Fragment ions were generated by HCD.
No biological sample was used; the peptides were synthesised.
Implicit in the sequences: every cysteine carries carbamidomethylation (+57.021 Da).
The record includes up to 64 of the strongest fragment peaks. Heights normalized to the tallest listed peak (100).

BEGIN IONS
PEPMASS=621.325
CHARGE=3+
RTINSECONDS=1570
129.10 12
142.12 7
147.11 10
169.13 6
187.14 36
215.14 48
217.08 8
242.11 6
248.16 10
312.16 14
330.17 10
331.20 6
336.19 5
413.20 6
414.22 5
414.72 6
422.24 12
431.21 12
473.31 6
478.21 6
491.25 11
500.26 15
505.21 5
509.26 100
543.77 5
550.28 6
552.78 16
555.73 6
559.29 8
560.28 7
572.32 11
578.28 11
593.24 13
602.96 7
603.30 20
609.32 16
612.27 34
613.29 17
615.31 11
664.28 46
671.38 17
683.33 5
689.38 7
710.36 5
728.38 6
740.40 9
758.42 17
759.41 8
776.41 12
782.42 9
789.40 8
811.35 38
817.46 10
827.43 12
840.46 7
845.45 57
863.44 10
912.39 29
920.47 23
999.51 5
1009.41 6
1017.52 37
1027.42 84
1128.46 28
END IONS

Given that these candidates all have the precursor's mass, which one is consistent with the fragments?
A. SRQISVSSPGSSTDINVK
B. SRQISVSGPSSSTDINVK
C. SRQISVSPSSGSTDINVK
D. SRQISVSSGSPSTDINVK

It is A, SRQISVSSPGSSTDINVK.

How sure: 99%
Labelled peaks: 147.11 (y1), 473.31 (y4), 689.38 (y6), 776.41 (y7), 863.44 (y8), 920.47 (y9), 1017.52 (y10), 509.26 (y10²⁺), 552.78 (y11²⁺), 572.32 (b5), 671.38 (b6), 336.19 (b6²⁺), 758.42 (b7), 845.45 (b8), 999.51 (b10), 500.26 (b10²⁺), 543.77 (b11²⁺), 129.10 (y1-H2O), 740.40 (b7-H2O), 827.43 (b8-H2O), 414.22 (b8-H2O²⁺), 491.25 (b10-H2O²⁺), 578.28 (b12-H2O²⁺), 242.11 (SPG internal), 312.16 (TDI-H2O internal), 330.17 (TDI internal)